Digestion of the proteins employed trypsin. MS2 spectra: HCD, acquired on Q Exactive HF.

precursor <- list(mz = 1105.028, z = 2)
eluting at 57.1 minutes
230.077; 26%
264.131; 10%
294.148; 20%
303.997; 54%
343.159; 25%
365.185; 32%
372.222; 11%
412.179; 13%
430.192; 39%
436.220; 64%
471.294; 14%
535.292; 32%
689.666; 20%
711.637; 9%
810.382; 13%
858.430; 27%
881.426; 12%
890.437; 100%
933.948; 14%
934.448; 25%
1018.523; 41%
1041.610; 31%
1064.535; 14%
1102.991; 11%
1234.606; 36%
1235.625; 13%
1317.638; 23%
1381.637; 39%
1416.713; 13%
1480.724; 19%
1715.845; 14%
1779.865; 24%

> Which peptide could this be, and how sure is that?
* NDLSPTTVM[Oxidation]SEGAQNIVAAM[Oxidation]K [99%]

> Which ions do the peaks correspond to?
230.077: b2, 294.148: y2, 343.159: b3, 365.185: y3, 372.222: y4-CH4SO, 412.179: b4-H2O, 430.192: b4, 436.220: y4, 471.294: y5-CH4SO, 535.292: y5, 858.430: y17-CH4SO^2, 881.426: y17-H2O^2, 890.437: y17^2, 933.948: y18^2, 934.448: y18^2 M+1, 1018.523: y10, 1234.606: y12, 1317.638: y13-CH4SO, 1381.637: y13, 1416.713: y14-CH4SO, 1480.724: y14, 1779.865: y17

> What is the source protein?
Flavin reductase (NADPH) (BLVRB, P52556), residues 79 to 99.